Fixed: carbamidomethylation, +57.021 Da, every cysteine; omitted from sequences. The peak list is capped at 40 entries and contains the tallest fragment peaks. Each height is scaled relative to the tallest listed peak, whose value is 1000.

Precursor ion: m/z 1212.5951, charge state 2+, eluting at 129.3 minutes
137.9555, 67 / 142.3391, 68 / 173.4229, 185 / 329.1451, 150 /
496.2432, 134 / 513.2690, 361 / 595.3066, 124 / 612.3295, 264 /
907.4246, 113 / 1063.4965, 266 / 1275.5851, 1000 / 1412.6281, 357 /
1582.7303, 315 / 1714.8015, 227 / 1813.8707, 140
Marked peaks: none
Interpretation: unknown

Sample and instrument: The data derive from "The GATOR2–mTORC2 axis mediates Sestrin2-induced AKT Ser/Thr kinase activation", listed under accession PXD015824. The sample under study is from Homo sapiens. Recorded for this sample: strain: HepG2; material: cell lysate; extract: anti-Flag pull-down; time: 24 h after adenovirus. Digestion was done with trypsin. Precursors were fragmented using HCD; instrument: Orbitrap Fusion.